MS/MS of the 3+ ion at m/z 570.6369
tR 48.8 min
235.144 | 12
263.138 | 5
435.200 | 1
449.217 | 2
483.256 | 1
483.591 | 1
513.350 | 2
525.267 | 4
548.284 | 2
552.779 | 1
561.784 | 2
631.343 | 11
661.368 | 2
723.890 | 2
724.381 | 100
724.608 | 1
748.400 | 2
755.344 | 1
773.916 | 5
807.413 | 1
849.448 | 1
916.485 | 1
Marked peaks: y4 at 513.350, y8^2 at 525.267, y10^2 at 631.343, y11^2 at 724.381, y11^3 at 483.256, y12^2 at 773.916, b2 at 263.138, b3 at 449.217, b5 at 661.368, a2 at 235.144, y11^3 isotope at 483.591
Top hit: YVWLVYEQ[+0.9840]DRPLK
Conf.: strong
Monoisotopic mass: 1708.8825 Da
Precursor error: +3.7 ppm
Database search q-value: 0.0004
From protein: Phosphatidylethanolamine-binding protein 1 (PEBP1, P30086)
Protein positions: 120-132
Taxon: Homo sapiens
Precursor neutral mass: 1708.889 Da
Residues the ladder does not order: L4-V5, Y6-D9, R10-K13

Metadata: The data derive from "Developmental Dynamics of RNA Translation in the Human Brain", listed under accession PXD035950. Material from Homo sapiens was analysed. Sample conditions: material: cerebral cortex; time: adult. Digestion enzyme: trypsin. The mass spectrometer used was LTQ Orbitrap Velos, with CID as the fragmentation method.